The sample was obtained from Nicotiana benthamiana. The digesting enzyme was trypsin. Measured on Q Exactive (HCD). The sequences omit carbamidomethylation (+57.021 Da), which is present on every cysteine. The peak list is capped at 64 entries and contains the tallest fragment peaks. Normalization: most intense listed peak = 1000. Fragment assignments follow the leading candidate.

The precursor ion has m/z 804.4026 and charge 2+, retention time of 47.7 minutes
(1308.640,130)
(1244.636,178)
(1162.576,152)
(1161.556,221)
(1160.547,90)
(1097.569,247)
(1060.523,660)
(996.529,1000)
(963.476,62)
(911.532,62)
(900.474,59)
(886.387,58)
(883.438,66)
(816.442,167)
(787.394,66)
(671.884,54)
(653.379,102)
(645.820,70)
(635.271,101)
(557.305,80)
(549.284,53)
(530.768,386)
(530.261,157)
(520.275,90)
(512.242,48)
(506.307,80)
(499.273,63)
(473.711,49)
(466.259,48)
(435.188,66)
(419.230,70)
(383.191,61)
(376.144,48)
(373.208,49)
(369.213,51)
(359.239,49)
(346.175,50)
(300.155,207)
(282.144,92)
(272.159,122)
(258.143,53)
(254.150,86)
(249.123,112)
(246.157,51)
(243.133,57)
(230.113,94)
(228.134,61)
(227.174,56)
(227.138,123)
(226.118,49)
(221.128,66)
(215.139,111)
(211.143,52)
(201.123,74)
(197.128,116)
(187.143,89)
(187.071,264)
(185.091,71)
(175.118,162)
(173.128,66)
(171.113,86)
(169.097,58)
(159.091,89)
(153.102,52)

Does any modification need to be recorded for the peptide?
Yes: oxidation on M7.

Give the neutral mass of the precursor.
1606.791 Da, from (m/z − 1.00728) × 2.

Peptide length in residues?
It contains 13 residues.

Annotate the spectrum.
175.118 -> y1 +R; 246.157 -> y2 +A; 359.239 -> y3 +L; 506.307 -> y4 +F; 653.379 -> y5 +F; 816.442 -> y6 +Y; 963.476 -> y7 +M(+15.99); 1060.523 -> y8 +P; 530.768 -> y8++; 1161.556 -> y9 +T; 1308.640 -> y10 +F; 187.071 -> b2 +EG; 300.155 -> b3 +I; 996.529 -> y8-CH4SO; 645.820 -> y10-H2O++; 282.144 -> b3-H2O; 530.261 -> b5-H2O; 272.159 -> a3; 346.175 -> int(FTP); 419.230 -> int(GIFT)

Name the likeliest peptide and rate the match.
EGIFTPM(+15.99)YFFLAR
ID confidence: 0.99
Alternatives: none close